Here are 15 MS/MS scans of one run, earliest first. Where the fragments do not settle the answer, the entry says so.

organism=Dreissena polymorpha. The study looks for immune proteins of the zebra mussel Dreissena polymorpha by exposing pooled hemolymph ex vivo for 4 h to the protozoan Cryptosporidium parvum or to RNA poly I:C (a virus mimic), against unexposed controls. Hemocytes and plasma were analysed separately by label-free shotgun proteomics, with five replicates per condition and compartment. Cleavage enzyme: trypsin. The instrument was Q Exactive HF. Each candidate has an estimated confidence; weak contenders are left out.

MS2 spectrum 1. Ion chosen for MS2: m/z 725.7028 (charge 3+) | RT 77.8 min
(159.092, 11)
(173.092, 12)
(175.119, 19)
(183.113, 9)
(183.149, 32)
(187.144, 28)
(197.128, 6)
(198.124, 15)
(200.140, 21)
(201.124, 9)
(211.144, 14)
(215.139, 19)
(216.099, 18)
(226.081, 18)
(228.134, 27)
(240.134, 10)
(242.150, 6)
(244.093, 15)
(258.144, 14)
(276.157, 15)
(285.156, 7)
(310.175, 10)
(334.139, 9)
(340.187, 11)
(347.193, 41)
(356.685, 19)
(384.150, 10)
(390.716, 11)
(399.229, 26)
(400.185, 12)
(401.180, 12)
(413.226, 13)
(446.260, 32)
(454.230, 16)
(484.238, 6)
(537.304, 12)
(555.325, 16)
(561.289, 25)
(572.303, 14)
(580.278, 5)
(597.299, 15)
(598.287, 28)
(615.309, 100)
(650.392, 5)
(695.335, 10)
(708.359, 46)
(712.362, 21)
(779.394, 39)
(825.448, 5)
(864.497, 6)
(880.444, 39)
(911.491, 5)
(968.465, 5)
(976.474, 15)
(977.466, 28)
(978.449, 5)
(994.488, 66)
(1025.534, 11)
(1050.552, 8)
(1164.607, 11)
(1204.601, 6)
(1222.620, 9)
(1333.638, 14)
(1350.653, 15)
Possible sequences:
* LTK[Carbamyl]DNPIENLNTAFDVAEK 85%
Residues the ladder does not order: L1-T2, K3-N5, E8-L10, E18-K19
Assigned peaks:
276.157  y2 +EK
347.193  y3 +A
446.260  y4 +V
561.289  y5 +D
708.359  y6 +F
779.394  y7 +A
880.444  y8 +T
994.488  y9 +N
1350.653  y12 +ENL
215.139  b2 +LT
615.309  b5 +K[Carbamyl]DN
712.362  b6 +P
356.685  b6^2
825.448  b7 +I
413.226  b7^2
258.144  y2-H2O
976.474  y9-H2O
977.466  y9-NH3
1333.638  y12-NH3
197.128  b2-H2O
484.238  b4-NH3
597.299  b5-H2O
598.287  b5-NH3
695.335  b6-NH3
187.144  a2
173.092  internal TA
183.149  internal PI-CO
200.140  internal NL-CO
211.144  internal PI
216.099  internal NT
226.081  internal EN-H2O
228.134  internal NL
244.093  internal EN
334.139  internal AFD
340.187  internal PIE
401.180  internal K[Carbamyl]DN
454.230  internal NPIE

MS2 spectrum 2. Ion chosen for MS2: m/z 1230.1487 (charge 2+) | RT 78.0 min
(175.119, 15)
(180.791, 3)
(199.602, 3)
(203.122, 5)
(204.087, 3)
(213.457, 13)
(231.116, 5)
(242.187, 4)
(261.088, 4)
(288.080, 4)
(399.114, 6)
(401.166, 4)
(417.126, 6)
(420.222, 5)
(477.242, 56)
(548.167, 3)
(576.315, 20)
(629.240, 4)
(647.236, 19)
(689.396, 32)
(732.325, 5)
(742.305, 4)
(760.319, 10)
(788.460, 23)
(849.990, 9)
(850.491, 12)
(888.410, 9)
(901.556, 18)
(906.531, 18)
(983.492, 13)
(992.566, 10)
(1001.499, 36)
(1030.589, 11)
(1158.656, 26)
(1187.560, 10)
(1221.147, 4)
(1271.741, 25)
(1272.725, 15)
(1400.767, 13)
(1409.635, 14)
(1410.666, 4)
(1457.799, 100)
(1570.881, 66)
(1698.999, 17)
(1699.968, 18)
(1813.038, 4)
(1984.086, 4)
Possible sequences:
* VMEDGDLKIGEIQEIVLVGGSTR with an M+1 precursor 99%
Residues the ladder does not order: V1-M2, E3-D4, G5-D6, G20-T22
Assigned peaks:
175.119  y1 +R
420.222  y4 +GST
477.242  y5 +G
576.315  y6 +V
689.396  y7 +L
788.460  y8 +V
901.556  y9 +I
1030.589  y10 +E
1158.656  y11 +Q
1271.741  y12 +I
1400.767  y13 +E
1457.799  y14 +G
1570.881  y15 +I
1698.999  y16 +K
849.990  y16^2
906.531  y17^2 +L
1984.086  y19 +GD
992.566  y19^2
231.116  b2 +VM
647.236  b6
760.319  b7 +L
888.410  b8 +K
1001.499  b9 +I
1187.560  b11 +GE
742.305  b7-H2O
983.492  b9-H2O
203.122  a2
732.325  a7
1221.147  parent-NH3^2
242.187  internal LK
261.088  internal ME
401.166  internal DGDL
417.126  internal EDGD
850.491  y16^2 isotope

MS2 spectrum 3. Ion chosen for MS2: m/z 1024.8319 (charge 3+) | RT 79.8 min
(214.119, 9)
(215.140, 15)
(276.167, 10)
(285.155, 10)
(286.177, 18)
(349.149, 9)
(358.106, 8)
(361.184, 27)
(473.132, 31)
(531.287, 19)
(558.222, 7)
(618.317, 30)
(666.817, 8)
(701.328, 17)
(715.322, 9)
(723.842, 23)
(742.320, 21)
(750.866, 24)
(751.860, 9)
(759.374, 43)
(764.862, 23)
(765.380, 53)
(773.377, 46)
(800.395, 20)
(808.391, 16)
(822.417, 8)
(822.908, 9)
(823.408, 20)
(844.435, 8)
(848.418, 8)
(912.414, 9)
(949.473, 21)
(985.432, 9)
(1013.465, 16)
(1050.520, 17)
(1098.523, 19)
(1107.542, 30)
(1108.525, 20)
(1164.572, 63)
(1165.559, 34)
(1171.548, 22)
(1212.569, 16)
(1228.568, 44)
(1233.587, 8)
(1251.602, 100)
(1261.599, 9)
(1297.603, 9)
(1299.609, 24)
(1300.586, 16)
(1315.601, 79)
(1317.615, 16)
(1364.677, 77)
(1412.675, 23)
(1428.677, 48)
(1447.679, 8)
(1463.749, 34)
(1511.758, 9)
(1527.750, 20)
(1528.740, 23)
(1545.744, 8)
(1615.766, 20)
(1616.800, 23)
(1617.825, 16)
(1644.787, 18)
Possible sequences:
* C[Pyro-carbamidomethyl]DVDIRKDLYANVVLSGGTTM[Oxidation]FSGIADR 70%
Assigned peaks:
361.184  y3 +ADR
531.287  y5 +GI
618.317  y6 +S
765.380  y7 +F
912.414  y8 +M[Oxidation]
1013.465  y9 +T
1171.548  y11 +GT
1228.568  y12 +G
1315.601  y13 +S
1428.677  y14 +L
1527.750  y15 +V
358.106  b3 +C[Pyro-carbamidomethyl]DV
473.132  b4 +D
742.320  b6 +IR
985.432  b8 +KD
1098.523  b9 +L
1261.599  b10 +Y
666.817  b11^2 +A
723.842  b12^2 +N
1545.744  b13 +V
773.377  b13^2
1644.787  b14 +V
822.908  b14^2
949.473  y9-CH4SO
1050.520  y10-CH4SO
1107.542  y11-CH4SO
1164.572  y12-CH4SO
1251.602  y13-CH4SO
1297.603  y13-H2O
1364.677  y14-CH4SO
1463.749  y15-CH4SO
715.322  b12-NH3^2
1528.740  b13-NH3
764.862  b13-NH3^2
1233.587  a10
214.119  internal NV
285.155  internal ANV
349.149  internal YAN

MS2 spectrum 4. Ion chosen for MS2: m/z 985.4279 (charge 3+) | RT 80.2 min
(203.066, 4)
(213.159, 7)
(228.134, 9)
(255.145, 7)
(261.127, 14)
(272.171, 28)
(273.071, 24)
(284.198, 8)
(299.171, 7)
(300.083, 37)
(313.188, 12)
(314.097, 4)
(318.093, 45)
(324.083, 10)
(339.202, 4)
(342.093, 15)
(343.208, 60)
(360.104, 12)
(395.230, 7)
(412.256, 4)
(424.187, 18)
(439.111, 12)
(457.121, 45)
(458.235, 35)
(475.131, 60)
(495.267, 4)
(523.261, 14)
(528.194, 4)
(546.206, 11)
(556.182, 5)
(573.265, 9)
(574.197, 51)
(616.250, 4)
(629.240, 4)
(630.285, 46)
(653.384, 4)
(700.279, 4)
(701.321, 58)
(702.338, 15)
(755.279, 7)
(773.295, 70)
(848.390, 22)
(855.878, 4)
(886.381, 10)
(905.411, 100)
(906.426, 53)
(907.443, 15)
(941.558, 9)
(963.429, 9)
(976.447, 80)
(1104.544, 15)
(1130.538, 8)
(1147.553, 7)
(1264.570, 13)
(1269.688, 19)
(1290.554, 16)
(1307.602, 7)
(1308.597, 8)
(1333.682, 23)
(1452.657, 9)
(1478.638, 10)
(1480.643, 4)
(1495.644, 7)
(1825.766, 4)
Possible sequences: unidentified

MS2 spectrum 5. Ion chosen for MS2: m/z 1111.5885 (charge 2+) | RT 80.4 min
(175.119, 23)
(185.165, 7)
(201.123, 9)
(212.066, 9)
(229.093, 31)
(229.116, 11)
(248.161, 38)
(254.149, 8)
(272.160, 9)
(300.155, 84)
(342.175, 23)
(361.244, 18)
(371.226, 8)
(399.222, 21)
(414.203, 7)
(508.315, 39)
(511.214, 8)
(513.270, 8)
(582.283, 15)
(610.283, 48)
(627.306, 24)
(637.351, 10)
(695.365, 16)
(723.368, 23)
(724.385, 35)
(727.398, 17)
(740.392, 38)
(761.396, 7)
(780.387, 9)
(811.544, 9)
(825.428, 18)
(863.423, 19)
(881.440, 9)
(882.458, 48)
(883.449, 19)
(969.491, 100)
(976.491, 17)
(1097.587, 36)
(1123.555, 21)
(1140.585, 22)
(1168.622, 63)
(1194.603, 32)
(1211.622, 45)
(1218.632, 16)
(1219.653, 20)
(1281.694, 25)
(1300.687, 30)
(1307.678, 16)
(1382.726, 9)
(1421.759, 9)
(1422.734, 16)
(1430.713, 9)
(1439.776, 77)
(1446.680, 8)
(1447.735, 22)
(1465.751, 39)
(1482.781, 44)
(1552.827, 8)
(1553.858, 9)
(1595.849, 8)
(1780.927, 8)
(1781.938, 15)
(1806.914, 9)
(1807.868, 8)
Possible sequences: no peptide assigned

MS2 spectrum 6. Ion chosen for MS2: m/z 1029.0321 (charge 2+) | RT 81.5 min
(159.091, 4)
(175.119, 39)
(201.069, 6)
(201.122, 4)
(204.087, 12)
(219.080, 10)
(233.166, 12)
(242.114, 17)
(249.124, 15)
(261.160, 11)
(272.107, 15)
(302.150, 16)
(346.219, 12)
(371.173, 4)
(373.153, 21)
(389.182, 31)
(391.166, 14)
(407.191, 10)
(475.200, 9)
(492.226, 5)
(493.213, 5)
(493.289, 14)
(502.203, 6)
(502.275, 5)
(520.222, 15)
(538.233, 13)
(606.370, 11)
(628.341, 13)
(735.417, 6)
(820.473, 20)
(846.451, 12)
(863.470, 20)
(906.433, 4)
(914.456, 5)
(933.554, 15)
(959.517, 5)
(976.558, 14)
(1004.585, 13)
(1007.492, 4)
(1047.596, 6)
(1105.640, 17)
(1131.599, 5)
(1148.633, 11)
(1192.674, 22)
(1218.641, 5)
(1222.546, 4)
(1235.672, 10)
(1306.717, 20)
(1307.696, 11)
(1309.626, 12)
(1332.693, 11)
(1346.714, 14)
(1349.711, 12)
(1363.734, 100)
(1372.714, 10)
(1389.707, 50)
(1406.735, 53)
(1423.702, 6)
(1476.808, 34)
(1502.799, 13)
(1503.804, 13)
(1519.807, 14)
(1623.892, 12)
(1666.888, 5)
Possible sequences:
* MSATFIGNSTAIQELFK[Carbamyl]R 90%
Residues the ladder does not order: M1-S2, A3-T4
Assigned peaks:
175.119  y1 +R
346.219  y2 +K[Carbamyl]
493.289  y3 +F
606.370  y4 +L
735.417  y5 +E
863.470  y6 +Q
976.558  y7 +I
1047.596  y8 +A
1148.633  y9 +T
1235.672  y10 +S
1349.711  y11 +N
1406.735  y12 +G
1519.807  y13 +I
1666.888  y14 +F
219.080  b2 +MS
391.166  b4 +AT
538.233  b5 +F
846.451  y6-NH3
959.517  y7-NH3
1131.599  y9-NH3
1218.641  y10-NH3
1332.693  y11-NH3
1389.707  y12-NH3
1502.799  y13-NH3
201.069  b2-H2O
272.107  b3-H2O
373.153  b4-H2O
520.222  b5-H2O
233.166  internal FI-CO
249.124  internal TF
261.160  internal FI
407.191  internal SATF
1503.804  y13-NH3 isotope

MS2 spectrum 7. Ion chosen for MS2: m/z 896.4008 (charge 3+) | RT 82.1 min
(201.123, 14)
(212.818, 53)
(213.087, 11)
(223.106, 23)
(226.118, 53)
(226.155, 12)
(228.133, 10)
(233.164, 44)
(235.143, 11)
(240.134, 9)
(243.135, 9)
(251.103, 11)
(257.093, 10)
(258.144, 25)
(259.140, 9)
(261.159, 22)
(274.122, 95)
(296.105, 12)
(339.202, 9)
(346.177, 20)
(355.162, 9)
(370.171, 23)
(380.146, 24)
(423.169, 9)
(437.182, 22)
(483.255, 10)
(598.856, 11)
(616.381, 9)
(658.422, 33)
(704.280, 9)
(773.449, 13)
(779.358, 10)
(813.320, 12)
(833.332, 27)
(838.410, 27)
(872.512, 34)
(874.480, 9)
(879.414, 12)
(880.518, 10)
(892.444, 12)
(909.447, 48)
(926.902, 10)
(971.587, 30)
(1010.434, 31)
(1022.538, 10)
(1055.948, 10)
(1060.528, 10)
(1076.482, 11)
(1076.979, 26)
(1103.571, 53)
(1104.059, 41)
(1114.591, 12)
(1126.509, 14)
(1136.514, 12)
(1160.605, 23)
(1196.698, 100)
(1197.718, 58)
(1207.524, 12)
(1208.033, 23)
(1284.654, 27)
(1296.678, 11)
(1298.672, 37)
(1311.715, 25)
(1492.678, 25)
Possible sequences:
* LC[Carbamidomethyl]YVALDFEQEMQIASTSSSLEK and a calcium ion in place of two protons (+37.947 Da), position not fixed by the fragments 40%
Assigned peaks:
838.410  y8
909.447  y9 +A
1022.538  y10 +I
926.902  y16^2
1076.482  y19^2 +ALD
1207.524  y21^2 +YV
274.122  b2 +LC[Carbamidomethyl]
437.182  b3 +Y
258.144  y2-H2O
1076.979  y19^2 isotope
1208.033  y21^2 isotope

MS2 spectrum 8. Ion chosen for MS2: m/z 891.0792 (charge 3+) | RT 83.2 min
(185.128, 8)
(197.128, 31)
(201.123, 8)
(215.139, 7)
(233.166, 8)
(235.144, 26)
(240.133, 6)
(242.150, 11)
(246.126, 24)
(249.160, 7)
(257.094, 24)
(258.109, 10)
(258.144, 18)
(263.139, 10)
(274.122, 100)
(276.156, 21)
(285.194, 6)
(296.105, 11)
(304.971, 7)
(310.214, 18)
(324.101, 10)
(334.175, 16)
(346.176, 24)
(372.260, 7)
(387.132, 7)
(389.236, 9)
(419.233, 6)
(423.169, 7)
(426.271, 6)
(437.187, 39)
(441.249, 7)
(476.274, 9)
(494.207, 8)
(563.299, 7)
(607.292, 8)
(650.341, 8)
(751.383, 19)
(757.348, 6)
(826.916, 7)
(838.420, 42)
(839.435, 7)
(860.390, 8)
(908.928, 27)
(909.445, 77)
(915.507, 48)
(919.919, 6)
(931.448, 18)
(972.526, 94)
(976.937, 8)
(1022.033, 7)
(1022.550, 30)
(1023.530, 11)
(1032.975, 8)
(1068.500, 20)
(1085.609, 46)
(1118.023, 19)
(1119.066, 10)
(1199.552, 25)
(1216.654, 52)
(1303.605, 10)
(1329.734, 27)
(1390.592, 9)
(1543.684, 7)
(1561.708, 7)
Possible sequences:
* LC[Carbamidomethyl]YVALDFEQEMQIASTSSSLEK and a sodium ion in place of a proton (+21.982 Da), position not fixed by the fragments 90%
Assigned peaks:
276.156  y2 +EK
389.236  y3 +L
476.274  y4 +S
563.299  y5 +S
650.341  y6 +S
751.383  y7 +T
838.420  y8 +S
909.445  y9 +A
1022.550  y10 +I
1032.975  y18^2
1068.500  y19^2 +A
1118.023  y20^2 +V
1199.552  y21^2 +Y
274.122  b2 +LC[Carbamidomethyl]
437.187  b3 +Y
607.292  b5 +VA
1390.592  b11
258.144  y2-H2O
246.126  a2
185.128  internal AL
201.123  internal SL
235.144  internal YV-CO
242.150  internal QI
258.109  internal EQ
263.139  internal YV
296.105  internal C[Carbamidomethyl]Y-CO
324.101  internal C[Carbamidomethyl]Y
334.175  internal YVA
423.169  internal C[Carbamidomethyl]YV
494.207  internal C[Carbamidomethyl]YVA

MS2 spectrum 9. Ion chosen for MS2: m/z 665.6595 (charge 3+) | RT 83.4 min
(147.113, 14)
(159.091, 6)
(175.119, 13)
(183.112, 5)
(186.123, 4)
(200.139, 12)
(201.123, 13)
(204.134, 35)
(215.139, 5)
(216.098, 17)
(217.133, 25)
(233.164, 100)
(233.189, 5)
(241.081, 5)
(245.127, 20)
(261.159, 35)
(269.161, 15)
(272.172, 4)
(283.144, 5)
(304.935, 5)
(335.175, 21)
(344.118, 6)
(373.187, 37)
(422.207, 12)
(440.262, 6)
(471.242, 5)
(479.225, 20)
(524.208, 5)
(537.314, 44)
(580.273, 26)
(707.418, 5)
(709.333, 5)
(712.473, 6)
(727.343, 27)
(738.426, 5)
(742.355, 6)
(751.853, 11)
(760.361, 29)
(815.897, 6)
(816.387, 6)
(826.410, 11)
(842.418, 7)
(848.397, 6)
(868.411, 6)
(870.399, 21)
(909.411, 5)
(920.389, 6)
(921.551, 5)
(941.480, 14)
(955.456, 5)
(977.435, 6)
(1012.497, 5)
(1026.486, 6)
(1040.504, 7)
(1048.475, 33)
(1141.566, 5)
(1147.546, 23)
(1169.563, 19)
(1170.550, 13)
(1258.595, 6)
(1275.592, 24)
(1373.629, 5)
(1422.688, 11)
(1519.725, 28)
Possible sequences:
* FLSQPFQVAEVFTGSMGK, carrying a sodium ion in place of a proton (+21.982 Da) at an undetermined site 90%
Assigned peaks:
147.113  y1 +K
204.134  y2 +G
335.175  y3 +M
422.207  y4 +S
479.225  y5 +G
580.273  y6 +T
727.343  y7 +F
826.410  y8 +V
977.435  y9 +E[Cation:Na]
1048.475  y10 +A
1147.546  y11 +V
1275.592  y12 +Q
1422.688  y13 +F
1519.725  y14 +P
760.361  y14^2
261.159  b2 +FL
1169.563  b10
186.123  y2-H2O
709.333  y7-H2O
751.853  y14-NH3^2
233.164  a2
1141.566  a10
183.112  internal LS-H2O
201.123  internal LS
216.098  internal SQ
217.133  internal PF-CO
245.127  internal PF
373.187  internal QPF

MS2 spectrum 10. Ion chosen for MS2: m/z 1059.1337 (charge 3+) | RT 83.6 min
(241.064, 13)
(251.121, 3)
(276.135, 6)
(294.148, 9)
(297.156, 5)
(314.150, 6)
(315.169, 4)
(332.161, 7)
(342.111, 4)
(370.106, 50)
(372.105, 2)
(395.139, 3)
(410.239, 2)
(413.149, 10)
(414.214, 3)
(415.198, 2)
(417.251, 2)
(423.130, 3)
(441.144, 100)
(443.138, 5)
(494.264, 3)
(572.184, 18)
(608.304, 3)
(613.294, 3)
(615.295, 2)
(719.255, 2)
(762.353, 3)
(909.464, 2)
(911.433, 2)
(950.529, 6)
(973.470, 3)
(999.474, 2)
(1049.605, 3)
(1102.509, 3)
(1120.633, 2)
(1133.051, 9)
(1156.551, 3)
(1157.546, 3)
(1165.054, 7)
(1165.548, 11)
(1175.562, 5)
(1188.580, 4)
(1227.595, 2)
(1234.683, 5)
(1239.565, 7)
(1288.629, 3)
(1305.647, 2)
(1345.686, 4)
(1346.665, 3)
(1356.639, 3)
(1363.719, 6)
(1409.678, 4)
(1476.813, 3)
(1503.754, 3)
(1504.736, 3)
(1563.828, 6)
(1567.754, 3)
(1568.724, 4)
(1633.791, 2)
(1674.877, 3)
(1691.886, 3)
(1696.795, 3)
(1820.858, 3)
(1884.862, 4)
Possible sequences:
* C[Pyro-carbamidomethyl]PEAMFQPSFLGMESAGIHETTYNSIM[Oxidation]K 75%
Assigned peaks:
294.148  y2 +M[Oxidation]K
494.264  y4 +SI
608.304  y5 +N
973.470  y8 +TTY
1102.509  y9 +E
1239.565  y10 +H
1409.678  y12 +GI
1567.754  y14 +SA
1696.795  y15 +E
1884.862  y17 +GM
999.474  y18^2 +L
1165.054  y21^2 +PSF
241.064  b2 +C[Pyro-carbamidomethyl]P
370.106  b3 +E
441.144  b4 +A
572.184  b5 +M
719.255  b6 +F
276.135  y2-H2O
909.464  y8-CH4SO
1175.562  y10-CH4SO
1503.754  y14-CH4SO
1820.858  y17-CH4SO
1133.051  y21-CH4SO^2
1156.551  y21-NH3^2
423.130  b4-H2O
342.111  a3
413.149  a4
297.156  internal NSI-H2O
314.150  internal PSF-H2O
315.169  internal NSI
332.161  internal PSF
1165.548  y21^2 isotope

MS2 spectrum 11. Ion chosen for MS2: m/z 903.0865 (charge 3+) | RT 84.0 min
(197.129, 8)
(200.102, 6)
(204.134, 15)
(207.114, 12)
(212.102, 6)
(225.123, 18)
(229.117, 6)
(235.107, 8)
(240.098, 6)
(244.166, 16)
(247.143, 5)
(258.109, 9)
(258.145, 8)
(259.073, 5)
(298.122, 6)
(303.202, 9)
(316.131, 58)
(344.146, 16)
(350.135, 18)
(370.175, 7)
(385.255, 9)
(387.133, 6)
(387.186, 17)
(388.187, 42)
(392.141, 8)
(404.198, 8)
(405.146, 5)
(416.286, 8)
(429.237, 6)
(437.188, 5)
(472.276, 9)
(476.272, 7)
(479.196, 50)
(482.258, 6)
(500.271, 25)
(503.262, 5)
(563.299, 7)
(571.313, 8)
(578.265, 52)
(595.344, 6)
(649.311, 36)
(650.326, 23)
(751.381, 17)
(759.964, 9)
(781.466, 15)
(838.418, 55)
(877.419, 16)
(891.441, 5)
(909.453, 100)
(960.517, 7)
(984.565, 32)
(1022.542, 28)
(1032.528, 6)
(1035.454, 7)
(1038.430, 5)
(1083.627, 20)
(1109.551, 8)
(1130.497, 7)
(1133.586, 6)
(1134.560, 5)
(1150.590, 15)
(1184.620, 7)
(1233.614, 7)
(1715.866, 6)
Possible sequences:
* [Acetyl]-LC[Carbamidomethyl]YVALDFEQEM[Oxidation]QIASTSSSLEK 90%
Residues the ladder does not order: L1-C2, L6-D7, F8-M12, S20-K23
Assigned peaks:
476.272  y4
563.299  y5 +S
650.326  y6 +S
751.381  y7 +T
838.418  y8 +S
909.453  y9 +A
1022.542  y10 +I
1150.590  y11 +Q
316.131  b2 +[Acetyl]-LC[Carbamidomethyl]
479.196  b3 +Y
578.265  b4 +V
649.311  b5 +A
877.419  b7 +LD
258.145  y2-H2O
891.441  y9-H2O
503.262  y10-NH3^2
1133.586  y11-NH3
298.122  b2-H2O
229.117  internal LD
240.098  internal EQ-H2O
258.109  internal EQ
387.133  internal QEM[Oxidation]-H2O
405.146  internal QEM[Oxidation]

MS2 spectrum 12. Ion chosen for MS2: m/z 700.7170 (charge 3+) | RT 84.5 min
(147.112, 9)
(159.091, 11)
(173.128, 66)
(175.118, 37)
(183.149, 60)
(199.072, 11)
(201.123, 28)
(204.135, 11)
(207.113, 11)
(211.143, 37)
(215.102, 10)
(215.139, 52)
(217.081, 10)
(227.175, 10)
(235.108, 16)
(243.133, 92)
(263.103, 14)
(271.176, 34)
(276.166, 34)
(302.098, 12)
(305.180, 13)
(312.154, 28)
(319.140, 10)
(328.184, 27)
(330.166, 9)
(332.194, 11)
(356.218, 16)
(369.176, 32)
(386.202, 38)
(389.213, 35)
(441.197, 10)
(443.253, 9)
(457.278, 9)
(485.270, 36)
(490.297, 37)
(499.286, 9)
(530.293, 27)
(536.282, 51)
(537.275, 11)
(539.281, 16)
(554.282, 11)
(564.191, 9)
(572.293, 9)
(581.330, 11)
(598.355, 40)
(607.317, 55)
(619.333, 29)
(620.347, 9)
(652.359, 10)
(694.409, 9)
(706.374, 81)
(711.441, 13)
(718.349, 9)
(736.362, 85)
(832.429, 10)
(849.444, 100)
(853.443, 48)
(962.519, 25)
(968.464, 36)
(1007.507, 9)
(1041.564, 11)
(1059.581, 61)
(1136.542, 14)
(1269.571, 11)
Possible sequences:
* VK[Carbamyl]DVILESNPLLEAFGNAK 80%
* [Carbamyl]-VKDVILESNPLLEAFGNAK 10%
Localization is not certain.
Assigned peaks (best match):
147.112  y1 +K
332.194  y3 +NA
389.213  y4 +G
536.282  y5 +F
607.317  y6 +A
736.362  y7 +E
849.444  y8 +L
962.519  y9 +L
1059.581  y10 +P
530.293  y10^2
271.176  b2 +VK[Carbamyl]
386.202  b3 +D
485.270  b4 +V
598.355  b5 +I
711.441  b6 +L
1041.564  b9 +ESN
201.123  y2-NH3
718.349  y7-H2O
369.176  b3-NH3
581.330  b5-NH3
694.409  b6-NH3
457.278  a4
183.149  internal PL-CO
199.072  internal ES-H2O
211.143  internal PL
215.102  internal DV
215.139  internal LE-CO
217.081  internal ES
227.175  internal IL
243.133  internal LE
312.154  internal LES-H2O
319.140  internal FGN
328.184  internal DVI
330.166  internal LES
356.218  internal ILE
499.286  internal K[Carbamyl]DVI

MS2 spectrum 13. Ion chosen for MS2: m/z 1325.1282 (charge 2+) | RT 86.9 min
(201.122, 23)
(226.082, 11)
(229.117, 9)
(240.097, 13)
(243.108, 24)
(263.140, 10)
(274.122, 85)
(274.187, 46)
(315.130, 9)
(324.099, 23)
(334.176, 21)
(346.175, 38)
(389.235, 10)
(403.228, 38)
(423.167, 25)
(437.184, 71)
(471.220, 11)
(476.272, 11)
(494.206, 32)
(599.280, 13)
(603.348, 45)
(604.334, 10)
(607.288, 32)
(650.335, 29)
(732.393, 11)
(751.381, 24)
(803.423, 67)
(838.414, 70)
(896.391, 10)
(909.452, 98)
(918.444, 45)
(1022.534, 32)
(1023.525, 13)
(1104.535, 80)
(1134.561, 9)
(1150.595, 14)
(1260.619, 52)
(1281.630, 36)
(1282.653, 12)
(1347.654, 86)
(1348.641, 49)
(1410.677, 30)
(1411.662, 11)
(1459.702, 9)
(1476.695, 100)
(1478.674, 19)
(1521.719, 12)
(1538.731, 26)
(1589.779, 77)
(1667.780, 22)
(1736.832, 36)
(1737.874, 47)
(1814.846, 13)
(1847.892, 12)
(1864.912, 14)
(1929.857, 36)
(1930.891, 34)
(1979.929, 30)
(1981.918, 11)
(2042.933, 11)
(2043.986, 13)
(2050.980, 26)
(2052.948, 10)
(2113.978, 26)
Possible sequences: no confident match

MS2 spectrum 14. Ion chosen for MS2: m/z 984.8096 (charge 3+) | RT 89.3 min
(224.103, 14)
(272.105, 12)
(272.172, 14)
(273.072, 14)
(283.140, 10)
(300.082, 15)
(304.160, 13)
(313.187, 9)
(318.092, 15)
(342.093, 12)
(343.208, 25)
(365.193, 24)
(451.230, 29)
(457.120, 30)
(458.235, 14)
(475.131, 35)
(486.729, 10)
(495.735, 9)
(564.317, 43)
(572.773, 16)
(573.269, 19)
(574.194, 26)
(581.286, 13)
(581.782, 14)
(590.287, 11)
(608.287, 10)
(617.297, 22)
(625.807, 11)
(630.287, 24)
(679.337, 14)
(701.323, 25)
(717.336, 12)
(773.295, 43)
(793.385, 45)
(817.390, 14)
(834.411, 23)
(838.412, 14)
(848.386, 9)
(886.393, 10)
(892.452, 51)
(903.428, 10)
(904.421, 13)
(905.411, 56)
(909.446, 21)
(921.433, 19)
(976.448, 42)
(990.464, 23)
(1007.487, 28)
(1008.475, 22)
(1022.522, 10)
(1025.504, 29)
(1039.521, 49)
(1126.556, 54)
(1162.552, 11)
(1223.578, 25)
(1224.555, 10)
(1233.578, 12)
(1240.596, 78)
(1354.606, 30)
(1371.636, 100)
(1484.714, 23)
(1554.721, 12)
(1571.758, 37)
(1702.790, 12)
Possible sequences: none found

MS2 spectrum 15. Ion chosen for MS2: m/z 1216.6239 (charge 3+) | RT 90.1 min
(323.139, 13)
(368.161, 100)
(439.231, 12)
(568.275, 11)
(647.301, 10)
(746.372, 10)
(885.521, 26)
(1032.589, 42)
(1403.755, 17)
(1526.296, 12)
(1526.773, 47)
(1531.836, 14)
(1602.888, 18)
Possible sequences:
* GYFVEPTVFSDVKDDMTIAKEEIFGPVMQIIK with an M+1 precursor 60%
Assigned peaks:
885.521  y8
1032.589  y9 +F
1403.755  y12 +EEI
1602.888  y14 +AK
1526.296  y27^2
368.161  b3 +GYF
647.301  internal PTVFSD